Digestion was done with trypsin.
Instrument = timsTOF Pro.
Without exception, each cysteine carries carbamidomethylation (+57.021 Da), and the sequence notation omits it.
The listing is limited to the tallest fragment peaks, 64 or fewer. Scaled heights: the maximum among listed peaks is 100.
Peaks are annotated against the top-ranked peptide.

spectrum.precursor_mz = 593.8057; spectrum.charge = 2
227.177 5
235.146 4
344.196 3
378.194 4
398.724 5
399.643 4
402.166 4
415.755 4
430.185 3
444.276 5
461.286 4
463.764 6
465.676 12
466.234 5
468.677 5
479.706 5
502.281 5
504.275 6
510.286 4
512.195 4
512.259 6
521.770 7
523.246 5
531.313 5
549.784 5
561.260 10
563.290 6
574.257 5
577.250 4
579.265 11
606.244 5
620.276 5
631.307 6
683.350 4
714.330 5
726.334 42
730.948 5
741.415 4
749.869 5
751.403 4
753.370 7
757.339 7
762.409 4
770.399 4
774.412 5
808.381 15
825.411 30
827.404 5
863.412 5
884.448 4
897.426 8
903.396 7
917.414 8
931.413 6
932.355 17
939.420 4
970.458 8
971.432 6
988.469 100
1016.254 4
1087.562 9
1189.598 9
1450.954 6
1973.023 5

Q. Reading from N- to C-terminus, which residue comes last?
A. Lysine, K.

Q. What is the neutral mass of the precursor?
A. First m/z − 1.00728, then × 2: 1185.597 Da.

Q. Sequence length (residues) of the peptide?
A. Residue count: 11.

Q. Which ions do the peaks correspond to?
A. 344.196 -> b(3)-H2O; 378.194 -> y(4); 561.260 -> y(6)-H2O; 579.265 -> y(6); 726.334 -> y(7); 808.381 -> y(8)-NH3; 825.411 -> y(8); 970.458 -> y(9)-H2O; 971.432 -> y(9)-NH3; 988.469 -> y(9); 1087.562 -> y(10)

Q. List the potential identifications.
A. VVYVFNSGSSK
Confidence: secure, 99%

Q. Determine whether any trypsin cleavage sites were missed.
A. Missed cleavages: none.

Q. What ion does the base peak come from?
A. The identity of the m/z 988.469 peak is y(9): the last 9 residues (YVFNSGSSK), charge 1+.

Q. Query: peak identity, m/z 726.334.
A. The peak at m/z 726.334 belongs to y(7), i.e. the last 7 residues (FNSGSSK), charge 1+.

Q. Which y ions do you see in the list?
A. y4, y6, y7, y8, y9 and y10.